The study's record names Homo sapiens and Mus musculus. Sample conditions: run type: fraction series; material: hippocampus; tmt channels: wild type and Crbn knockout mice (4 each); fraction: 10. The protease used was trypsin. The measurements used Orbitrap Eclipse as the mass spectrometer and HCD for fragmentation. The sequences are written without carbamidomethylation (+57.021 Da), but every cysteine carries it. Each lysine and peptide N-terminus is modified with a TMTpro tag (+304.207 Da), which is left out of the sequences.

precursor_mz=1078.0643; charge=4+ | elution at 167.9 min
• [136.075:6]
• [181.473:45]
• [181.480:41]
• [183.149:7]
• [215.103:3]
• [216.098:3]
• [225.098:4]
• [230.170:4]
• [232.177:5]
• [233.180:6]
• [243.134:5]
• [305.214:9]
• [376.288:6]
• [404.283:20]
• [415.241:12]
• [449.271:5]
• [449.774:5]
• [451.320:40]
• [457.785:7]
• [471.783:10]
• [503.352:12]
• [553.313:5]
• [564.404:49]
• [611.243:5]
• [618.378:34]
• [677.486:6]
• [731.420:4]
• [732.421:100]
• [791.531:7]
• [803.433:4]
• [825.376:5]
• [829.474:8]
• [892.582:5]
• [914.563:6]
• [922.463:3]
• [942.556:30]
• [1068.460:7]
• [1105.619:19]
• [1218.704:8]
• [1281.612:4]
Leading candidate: VVDNPIYLSDM[Oxidation]GAALTGAESHELQDVLEETNILK [0.90]
Modified residues: oxidation on M11 | Chemical formula: C176[13C]14H308N42[15N]4O64S | Mass error: -1.2 ppm | Intensity explained: 68% | Bonds covered: 13 of 33 | Source protein: Lon protease homolog, mitochondrial (Lonp1, Q8CGK3) | Protein positions: 313-346 | Precursor neutral mass: 4308.228 Da | Order not fixed by the main ion series: S9-E29
Peaks accounted for:
y1+ +K 451.320
y2+ +L 564.404
y3+ +I 677.486
y4+ +N 791.531
y5+ +T 892.582
b1+ +V 404.283
b2+ +V 503.352
b3+ +D 618.378
b4+ +N 732.421
b5+ +P 829.474
b6+ +I 942.556
b7+ +Y 1105.619
b8+ +L 1218.704
a1+ 376.288
a6+ 914.563
int(VD) 215.103
int(TN) 216.098
int(SH) 225.098
int(EL) 243.134
imm Y 136.075
cleaved tag 305.214